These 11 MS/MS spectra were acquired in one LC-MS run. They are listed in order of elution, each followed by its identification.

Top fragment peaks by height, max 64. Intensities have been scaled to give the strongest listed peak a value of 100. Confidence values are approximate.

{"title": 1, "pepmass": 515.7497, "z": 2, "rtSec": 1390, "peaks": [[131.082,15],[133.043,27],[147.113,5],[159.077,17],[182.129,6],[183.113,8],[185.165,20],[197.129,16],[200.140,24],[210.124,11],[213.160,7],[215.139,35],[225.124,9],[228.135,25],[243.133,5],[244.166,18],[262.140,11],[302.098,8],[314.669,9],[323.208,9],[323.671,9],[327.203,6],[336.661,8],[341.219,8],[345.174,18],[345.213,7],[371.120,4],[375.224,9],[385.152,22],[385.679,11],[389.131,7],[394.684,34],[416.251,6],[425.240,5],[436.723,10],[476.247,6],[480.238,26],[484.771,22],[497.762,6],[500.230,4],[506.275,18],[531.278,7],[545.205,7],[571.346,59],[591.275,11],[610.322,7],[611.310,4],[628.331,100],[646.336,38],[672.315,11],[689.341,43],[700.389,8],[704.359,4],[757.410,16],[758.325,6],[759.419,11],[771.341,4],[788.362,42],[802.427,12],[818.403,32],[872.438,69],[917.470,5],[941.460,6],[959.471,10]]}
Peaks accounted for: imm C(cam) 133.04; y_1+ 147.11; a_2+ 215.14; b_2-H2O+ 225.12; b_2+ 243.13; y_2+ 244.17; y_6++ 314.67; y_3-H2O+ 327.20; y_3+ 345.21; b_3-H2O+ 385.15; y_7-H2O++ 385.68; y_7++ 394.68; y_4+ 416.25; y_5+ 531.28; y_6-H2O+ 610.32; y_6-NH3+ 611.31; y_6+ 628.33; y_7-NH3+ 771.34; y_7+ 788.36
Top candidate: EIC[+57.0215]PDATPK
Probability: 0.99
Cleavages seen: 7 of 8
Organism: Dehalococcoides mccartyi
Order taken from the database: E1-I2
Likely co-fragmented peptide: IVNIDSQNK [z=2] - b_2+ 213.16; y_4+ 476.25; y_5+ 591.28; y_6+ 704.36; y_7+ 818.40; y_8+ 917.47

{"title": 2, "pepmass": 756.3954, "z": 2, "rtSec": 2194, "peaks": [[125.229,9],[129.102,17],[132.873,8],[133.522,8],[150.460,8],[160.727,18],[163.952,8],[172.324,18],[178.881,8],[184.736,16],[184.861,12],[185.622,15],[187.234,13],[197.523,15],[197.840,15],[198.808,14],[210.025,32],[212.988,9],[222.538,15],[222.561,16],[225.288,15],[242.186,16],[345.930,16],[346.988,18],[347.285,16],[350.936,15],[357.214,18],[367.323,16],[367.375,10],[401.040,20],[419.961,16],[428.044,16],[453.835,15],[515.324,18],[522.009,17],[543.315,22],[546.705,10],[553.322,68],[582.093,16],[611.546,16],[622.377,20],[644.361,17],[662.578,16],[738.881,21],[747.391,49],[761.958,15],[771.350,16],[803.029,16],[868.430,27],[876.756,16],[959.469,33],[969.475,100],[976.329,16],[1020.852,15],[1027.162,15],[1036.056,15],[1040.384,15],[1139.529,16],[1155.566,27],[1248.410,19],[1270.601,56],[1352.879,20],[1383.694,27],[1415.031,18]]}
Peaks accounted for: b_2+ 242.19; b_3+ 357.21; b_5+ 543.32; y_5+ 553.32; b_6+ 644.36; precursor-H2O++ 747.39; y_8+ 868.43; b_9+ 959.47; y_9+ 969.48; y_11+ 1155.57; y_12+ 1270.60; y_13+ 1383.69
Top candidate: KLDSVTEADLGHAR
Probability: 0.90
Cleavages seen: 6 of 13
Organism: Dehalococcoides mccartyi
Order taken from the database: S4-V5, E7-D9, L10-R14

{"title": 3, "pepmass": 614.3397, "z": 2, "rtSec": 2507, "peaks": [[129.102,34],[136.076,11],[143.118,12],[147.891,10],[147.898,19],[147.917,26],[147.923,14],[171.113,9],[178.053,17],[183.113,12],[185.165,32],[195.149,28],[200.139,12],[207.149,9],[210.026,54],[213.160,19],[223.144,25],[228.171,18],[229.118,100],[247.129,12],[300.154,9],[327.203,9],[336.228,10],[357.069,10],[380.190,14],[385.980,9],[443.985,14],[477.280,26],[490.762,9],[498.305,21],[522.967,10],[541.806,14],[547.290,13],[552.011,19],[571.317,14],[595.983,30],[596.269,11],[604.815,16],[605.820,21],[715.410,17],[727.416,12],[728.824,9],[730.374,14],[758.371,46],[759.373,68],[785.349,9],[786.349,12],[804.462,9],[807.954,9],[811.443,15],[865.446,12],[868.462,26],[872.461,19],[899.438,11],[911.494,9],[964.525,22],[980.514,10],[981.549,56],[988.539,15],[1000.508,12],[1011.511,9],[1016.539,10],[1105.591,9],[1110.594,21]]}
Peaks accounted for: b_2+ 228.17; y_2-H2O+ 229.12; y_2+ 247.13; GLE internal 300.15; b_5+ 498.31; b_11-NH3++ 547.29; precursor-NH3++ 605.82; y_7+ 730.37; b_8+ 811.44; b_9+ 868.46; b_10-NH3+ 964.53; b_10+ 981.55; y_10+ 1000.51; b_11+ 1110.59
Top candidate: VKNGVANQGLEV
Probability: 0.99
Cleavages seen: 6 of 11
Organism: Dehalococcoides mccartyi
Order taken from the database: V1-K2, N3-V5, A6-Q8

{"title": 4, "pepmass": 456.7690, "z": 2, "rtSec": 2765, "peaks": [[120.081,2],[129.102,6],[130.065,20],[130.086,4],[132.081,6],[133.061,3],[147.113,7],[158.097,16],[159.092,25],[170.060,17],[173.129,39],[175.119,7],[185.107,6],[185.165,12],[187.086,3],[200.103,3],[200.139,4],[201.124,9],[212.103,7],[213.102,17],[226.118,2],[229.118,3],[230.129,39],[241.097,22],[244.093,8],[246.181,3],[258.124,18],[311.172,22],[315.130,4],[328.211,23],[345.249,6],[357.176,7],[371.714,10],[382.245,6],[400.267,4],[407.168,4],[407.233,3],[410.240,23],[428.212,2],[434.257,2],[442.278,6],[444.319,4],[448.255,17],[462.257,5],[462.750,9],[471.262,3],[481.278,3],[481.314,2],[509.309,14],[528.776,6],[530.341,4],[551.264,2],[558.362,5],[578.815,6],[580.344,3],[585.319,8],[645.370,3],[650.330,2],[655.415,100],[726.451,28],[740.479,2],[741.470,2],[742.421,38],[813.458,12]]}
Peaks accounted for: y_1-H2O+ 129.10; y_1-NH3+ 130.09; y_1+ 147.11; imm W 159.09; a_2+ 230.13; y_2+ 246.18; b_2+ 258.12; PNV internal 311.17; y_6++ 328.21; y_3+ 345.25; PNVV internal 410.24; y_4+ 444.32; precursor-NH3++ 448.26; PNVVV internal 509.31; b_5-NH3+ 551.26; y_5+ 558.36; b_6-NH3+ 650.33; y_6+ 655.42; y_7+ 726.45
Top candidate: WAPNVVVK
Probability: 0.99
Cleavages seen: 7 of 7
Organism: Dehalococcoides mccartyi
Order taken from the database: none

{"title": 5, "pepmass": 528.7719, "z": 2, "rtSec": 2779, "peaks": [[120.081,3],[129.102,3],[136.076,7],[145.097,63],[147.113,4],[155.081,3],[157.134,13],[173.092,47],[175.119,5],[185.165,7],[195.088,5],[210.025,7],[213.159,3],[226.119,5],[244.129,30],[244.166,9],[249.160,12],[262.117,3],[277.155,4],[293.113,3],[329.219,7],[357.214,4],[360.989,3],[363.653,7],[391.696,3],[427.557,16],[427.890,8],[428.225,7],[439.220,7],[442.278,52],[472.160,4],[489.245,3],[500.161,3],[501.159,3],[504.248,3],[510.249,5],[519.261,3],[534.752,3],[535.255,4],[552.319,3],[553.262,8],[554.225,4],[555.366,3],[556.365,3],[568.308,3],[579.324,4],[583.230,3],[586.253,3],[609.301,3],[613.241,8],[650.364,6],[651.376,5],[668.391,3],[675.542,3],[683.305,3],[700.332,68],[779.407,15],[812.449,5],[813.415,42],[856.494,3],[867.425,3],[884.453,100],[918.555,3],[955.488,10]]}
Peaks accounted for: imm F 120.08; y_1-H2O+ 129.10; imm Y 136.08; a_2+ 145.10; y_1+ 147.11; b_2-H2O+ 155.08; b_2+ 173.09; b_3-H2O+ 226.12; b_3+ 244.13; FN internal 262.12; YE internal 293.11; a_4+ 329.22; b_4+ 357.21; y_3+ 439.22; y_4-H2O+ 535.26; y_4+ 553.26; FNYE internal 554.23; y_5-NH3+ 683.31; y_5+ 700.33; y_6+ 813.42; y_7-NH3+ 867.43; y_7+ 884.45; y_8+ 955.49
Top candidate: TAAIFNYEK
Probability: 0.99
Cleavages seen: 7 of 8
Organism: Dehalococcoides mccartyi
Order taken from the database: Y7-E8

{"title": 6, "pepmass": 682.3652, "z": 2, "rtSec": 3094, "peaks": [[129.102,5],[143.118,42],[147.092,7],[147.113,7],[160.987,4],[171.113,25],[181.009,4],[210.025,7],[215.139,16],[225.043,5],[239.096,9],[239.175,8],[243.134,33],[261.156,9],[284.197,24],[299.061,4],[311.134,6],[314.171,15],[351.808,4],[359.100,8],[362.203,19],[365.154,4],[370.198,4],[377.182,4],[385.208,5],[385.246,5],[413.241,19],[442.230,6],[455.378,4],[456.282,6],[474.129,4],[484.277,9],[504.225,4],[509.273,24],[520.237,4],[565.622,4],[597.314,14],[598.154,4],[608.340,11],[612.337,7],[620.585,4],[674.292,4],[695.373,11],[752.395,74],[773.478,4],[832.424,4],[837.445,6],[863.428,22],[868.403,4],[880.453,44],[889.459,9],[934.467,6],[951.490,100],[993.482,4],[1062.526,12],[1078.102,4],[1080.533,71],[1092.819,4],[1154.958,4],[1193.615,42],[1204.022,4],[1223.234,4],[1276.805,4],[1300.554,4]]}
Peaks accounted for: y_1-H2O+ 129.10; a_2+ 143.12; y_1+ 147.11; b_2+ 171.11; LE-CO internal 215.14; LE internal 243.13; y_2+ 261.16; b_3+ 284.20; LEA internal 314.17; y_3+ 362.20; a_4+ 385.25; b_4+ 413.24; LEAQ internal 442.23; a_5+ 456.28; b_5+ 484.28; y_4+ 509.27; y_11++ 597.31; y_5+ 608.34; b_6+ 612.34; y_6+ 695.37; y_7+ 752.40; b_9-H2O+ 837.45; y_8-NH3+ 863.43; y_8+ 880.45; y_9-NH3+ 934.47; y_9+ 951.49; y_10-H2O+ 1062.53; y_10+ 1080.53; y_11+ 1193.62
Top candidate: AVLEAQGSVFTNK
Probability: 0.99
Cleavages seen: 11 of 12
Organism: Dehalococcoides mccartyi
Order taken from the database: A1-V2

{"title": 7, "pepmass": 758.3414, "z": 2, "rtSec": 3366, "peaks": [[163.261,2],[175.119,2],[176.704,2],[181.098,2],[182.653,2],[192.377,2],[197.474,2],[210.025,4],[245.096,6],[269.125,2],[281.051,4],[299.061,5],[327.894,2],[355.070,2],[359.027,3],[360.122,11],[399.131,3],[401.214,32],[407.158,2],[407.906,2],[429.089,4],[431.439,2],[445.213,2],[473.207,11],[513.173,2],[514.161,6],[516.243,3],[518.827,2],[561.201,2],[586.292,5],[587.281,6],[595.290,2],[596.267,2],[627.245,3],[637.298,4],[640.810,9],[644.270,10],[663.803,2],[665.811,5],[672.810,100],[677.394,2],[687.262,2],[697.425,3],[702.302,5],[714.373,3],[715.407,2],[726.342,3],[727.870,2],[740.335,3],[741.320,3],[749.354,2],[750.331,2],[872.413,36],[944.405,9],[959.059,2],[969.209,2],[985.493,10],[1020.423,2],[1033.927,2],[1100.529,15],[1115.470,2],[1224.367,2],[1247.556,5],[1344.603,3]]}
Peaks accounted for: y_1+ 175.12; PM[+15.9949] internal 245.10; b_3+ 269.13; PM[+15.9949]D internal 360.12; b_4-NH3+ 399.13; y_3+ 401.21; PM[+15.9949]DI internal 473.21; b_5-H2O+ 513.17; b_5-NH3+ 514.16; y_4+ 516.24; PM[+15.9949]DIL internal 586.29; y_5+ 587.28; b_6-NH3+ 627.25; y_12-CH4SO++ 640.81; b_6+ 644.27; y_12-H2O++ 663.80; y_12++ 672.81; y_6+ 702.30; precursor-CH4SO++ 726.34; b_7-NH3+ 740.34; y_7-H2O+ 741.32; y_8+ 872.41; y_9+ 985.49; y_10+ 1100.53; b_11+ 1115.47; y_11+ 1247.56; y_12+ 1344.60
Top candidate: GNPM[+15.9949]DILGDADPER
Probability: 0.99
Cleavages seen: 10 of 13
Organism: Dehalococcoides mccartyi
Order taken from the database: G1-N2, L7-G8, P12-E13

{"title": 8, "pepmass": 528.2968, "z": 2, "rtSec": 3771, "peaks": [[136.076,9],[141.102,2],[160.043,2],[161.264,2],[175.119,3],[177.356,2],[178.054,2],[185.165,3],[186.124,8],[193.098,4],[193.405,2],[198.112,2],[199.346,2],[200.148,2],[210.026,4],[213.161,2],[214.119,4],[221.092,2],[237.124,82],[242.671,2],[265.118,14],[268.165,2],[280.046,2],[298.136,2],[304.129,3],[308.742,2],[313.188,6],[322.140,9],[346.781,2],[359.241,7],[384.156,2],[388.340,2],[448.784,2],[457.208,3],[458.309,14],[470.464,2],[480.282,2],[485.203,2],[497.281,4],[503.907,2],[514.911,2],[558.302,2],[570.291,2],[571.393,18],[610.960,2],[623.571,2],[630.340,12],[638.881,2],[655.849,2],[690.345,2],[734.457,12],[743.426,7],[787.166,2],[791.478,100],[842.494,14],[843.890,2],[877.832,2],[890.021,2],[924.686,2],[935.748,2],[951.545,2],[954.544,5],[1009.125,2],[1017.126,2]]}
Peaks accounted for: imm Y 136.08; y_1+ 175.12; LV-CO internal 185.17; YG-CO internal 193.10; LV internal 213.16; YG internal 221.09; a_2+ 237.12; b_2+ 265.12; b_3-H2O+ 304.13; b_3+ 322.14; y_3+ 359.24; YGY internal 384.16; a_4+ 457.21; y_4+ 458.31; b_4+ 485.20; y_5+ 571.39; y_6+ 734.46; y_7+ 791.48; y_8+ 954.54
Top candidate: TYGYLVAIR
Probability: 0.99
Cleavages seen: 7 of 8
Organism: Dehalococcoides mccartyi
Order taken from the database: A7-I8

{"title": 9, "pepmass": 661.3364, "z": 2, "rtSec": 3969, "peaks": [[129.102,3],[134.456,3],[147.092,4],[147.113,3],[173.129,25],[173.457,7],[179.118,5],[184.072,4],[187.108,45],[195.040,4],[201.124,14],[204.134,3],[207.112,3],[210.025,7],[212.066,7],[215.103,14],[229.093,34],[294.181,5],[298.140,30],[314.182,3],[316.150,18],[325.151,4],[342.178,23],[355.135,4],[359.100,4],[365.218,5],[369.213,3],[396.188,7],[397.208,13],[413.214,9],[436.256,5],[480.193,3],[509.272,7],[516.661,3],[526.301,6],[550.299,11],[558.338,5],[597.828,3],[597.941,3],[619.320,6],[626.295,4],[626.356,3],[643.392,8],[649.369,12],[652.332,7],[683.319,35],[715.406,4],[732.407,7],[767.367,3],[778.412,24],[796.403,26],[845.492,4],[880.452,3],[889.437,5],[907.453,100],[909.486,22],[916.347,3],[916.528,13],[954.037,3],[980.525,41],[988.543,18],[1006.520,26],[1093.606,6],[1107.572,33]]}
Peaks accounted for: y_1-H2O+ 129.10; y_1+ 147.11; VT-CO internal 173.13; a_2+ 187.11; VT internal 201.12; b_2+ 215.10; y_2+ 294.18; b_3-H2O+ 298.14; b_3+ 316.15; y_3+ 365.22; b_4-H2O+ 397.21; y_4+ 436.26; y_5+ 550.30; y_6+ 649.37; precursor-H2O++ 652.33; y_7+ 778.41; y_8-H2O+ 889.44; y_8+ 907.45; y_9+ 1006.52; y_10+ 1107.57
Top candidate: DVTVEEVNAAFK
Probability: 0.99
Cleavages seen: 10 of 11
Organism: Dehalococcoides mccartyi
Order taken from the database: D1-V2
Likely co-fragmented peptide: NNIALIGFM[+15.9949]GAGK [z=2] - y_2+ 204.13; b_2+ 229.09; b_3+ 342.18; b_4+ 413.21; b_5+ 526.30; y_6+ 626.30; y_7+ 683.32; y_8+ 796.40; y_9+ 909.49; y_10+ 980.53; y_11+ 1093.61

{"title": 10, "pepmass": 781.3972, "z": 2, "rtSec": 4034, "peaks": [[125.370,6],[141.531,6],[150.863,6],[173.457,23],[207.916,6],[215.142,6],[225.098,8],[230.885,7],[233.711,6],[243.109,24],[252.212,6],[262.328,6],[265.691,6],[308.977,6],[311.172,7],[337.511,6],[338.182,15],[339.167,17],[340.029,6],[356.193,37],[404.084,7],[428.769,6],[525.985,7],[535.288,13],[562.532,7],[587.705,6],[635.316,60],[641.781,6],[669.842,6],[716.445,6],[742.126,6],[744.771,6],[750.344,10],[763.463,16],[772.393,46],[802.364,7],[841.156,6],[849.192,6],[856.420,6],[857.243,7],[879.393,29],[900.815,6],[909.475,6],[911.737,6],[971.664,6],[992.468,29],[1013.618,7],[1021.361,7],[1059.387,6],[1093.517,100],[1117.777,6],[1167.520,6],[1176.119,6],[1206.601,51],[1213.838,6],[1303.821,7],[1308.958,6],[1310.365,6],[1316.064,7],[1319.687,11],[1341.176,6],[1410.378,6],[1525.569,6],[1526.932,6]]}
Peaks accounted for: b_2-H2O+ 225.10; b_2+ 243.11; y_2+ 338.18; b_3-NH3+ 339.17; b_3+ 356.19; y_5+ 635.32; y_6+ 750.34; precursor-H2O++ 772.39; y_7+ 879.39; b_8-H2O+ 909.48; y_8+ 992.47; y_9+ 1093.52; y_10+ 1206.60; y_11+ 1319.69
Top candidate: QNIITIEDPAEYR
Probability: 0.99
Cleavages seen: 8 of 12
Organism: Dehalococcoides mccartyi
Order taken from the database: Q1-N2, P9-E11, Y12-R13

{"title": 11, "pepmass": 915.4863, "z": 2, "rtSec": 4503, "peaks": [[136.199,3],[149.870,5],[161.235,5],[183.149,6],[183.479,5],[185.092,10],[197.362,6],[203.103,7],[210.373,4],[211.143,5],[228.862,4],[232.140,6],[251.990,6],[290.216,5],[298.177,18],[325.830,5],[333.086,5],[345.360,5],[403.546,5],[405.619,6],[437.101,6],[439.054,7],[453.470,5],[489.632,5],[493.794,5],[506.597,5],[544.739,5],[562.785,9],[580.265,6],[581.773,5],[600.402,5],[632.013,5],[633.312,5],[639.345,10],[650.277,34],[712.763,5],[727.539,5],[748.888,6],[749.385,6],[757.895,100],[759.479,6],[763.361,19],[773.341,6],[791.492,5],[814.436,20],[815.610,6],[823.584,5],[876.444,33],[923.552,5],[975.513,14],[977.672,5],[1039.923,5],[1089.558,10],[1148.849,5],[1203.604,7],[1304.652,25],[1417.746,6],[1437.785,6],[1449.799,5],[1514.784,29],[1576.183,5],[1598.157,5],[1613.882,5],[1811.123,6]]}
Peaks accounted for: LP-CO internal 183.15; b_2-H2O+ 185.09; b_2+ 203.10; LP internal 211.14; y_2+ 232.14; b_3-H2O+ 298.18; PITNNV internal 639.35; y_6+ 650.28; y_14-H2O++ 748.89; y_14-NH3++ 749.39; y_14++ 757.90; y_7+ 763.36; y_15++ 814.44; y_8+ 876.44; y_9+ 975.51; y_10+ 1089.56; y_11+ 1203.60; y_12+ 1304.65; y_13+ 1417.75; y_14+ 1514.78
Top candidate: TTLPITNNVLISTDDGR
Probability: 0.99
Cleavages seen: 11 of 16
Organism: Dehalococcoides mccartyi
Order taken from the database: S12-D15, G16-R17

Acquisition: Species of origin: Dehalococcoides mccartyi CBDB1. Sample details: strain: CBDB1; material: cells; medium: carbonate-buffered synthetic medium with acetate, hydrogen and 1,2,3-trichlorobenzene. Proteins were proteolysed with trypsin.